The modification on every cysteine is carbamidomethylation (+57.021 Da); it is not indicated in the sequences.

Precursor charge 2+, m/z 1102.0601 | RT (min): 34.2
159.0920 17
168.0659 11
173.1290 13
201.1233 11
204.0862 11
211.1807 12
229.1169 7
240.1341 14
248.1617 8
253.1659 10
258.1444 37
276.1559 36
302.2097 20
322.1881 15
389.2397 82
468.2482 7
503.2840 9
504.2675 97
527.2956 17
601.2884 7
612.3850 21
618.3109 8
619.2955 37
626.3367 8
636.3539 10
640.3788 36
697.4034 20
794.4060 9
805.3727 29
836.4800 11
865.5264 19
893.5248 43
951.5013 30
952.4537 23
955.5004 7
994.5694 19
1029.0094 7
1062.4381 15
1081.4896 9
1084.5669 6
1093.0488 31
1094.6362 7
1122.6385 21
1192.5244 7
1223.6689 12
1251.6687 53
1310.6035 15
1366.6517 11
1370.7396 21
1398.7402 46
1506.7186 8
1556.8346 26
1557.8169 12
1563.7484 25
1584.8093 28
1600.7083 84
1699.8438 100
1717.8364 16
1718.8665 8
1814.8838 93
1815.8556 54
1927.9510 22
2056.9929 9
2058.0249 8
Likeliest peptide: LREQIGPVTQEFWDN(deam)LEK, probability 0.99
Elemental formula: C99H151N25O32; Mass error: +4.5 ppm; Explained intensity: 74%; Bonds covered: 13 of 17; Measured neutral mass: 2202.106 Da; Residues the ladder does not order: L1-Q4, P7-V8
Explained peaks:
159.0920 17 [imm W]
168.0659 11 [?]
173.1290 13 [internal-VT-CO]
201.1233 11 [internal-VT]
204.0862 11 [?]
211.1807 12 [?]
229.1169 7 [internal-N(deam)L]
240.1341 14 [?]
248.1617 8 [?]
253.1659 10 [b2-NH3]
258.1444 37 [y2-H2O]
276.1559 36 [y2]
302.2097 20 [?]
322.1881 15 [?]
389.2397 82 [y3]
468.2482 7 [?]
503.2840 9 [?]
504.2675 97 [y4]
527.2956 17 [b4]
601.2884 7 [y5-H2O]
612.3850 21 [a5]
618.3109 8 [?]
619.2955 37 [y5]
626.3367 8 [b11(2+)]
636.3539 10 [?]
640.3788 36 [b5]
697.4034 20 [b6]
794.4060 9 [?]
805.3727 29 [y6]
836.4800 11 [?]
865.5264 19 [a8]
893.5248 43 [b8]
951.5013 30 [?]
952.4537 23 [y7]
955.5004 7 [?]
994.5694 19 [b9]
1029.0094 7 [b17(2+)]
1062.4381 15 [?]
1081.4896 9 [y8]
1084.5669 6 [?]
1093.0488 31 [p-H2O(2+)]
1094.6362 7 [a10]
1122.6385 21 [b10]
1192.5244 7 [y9-NH3]
1223.6689 12 [a11]
1251.6687 53 [b11]
1310.6035 15 [y10]
1366.6517 11 [?]
1370.7396 21 [a12]
1398.7402 46 [b12]
1506.7186 8 [y12]
1556.8346 26 [a13]
1557.8169 12 [?]
1563.7484 25 [y13]
1584.8093 28 [b13]
1600.7083 84 [?]
1699.8438 100 [b14]
1717.8364 16 [?]
1718.8665 8 [?]
1814.8838 93 [b15]
1815.8556 54 [?]
1927.9510 22 [b16]
2056.9929 9 [b17]
2058.0249 8 [?]

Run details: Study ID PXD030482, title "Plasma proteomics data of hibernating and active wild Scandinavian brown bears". The sample comes from Ursus arctos arctos. Sample details: material: blood plasma (EDTA); extract: 50K MWCO filter permeate. Protein cleavage by trypsin. The mass spectrometer used was Q Exactive HF, with HCD as the fragmentation method.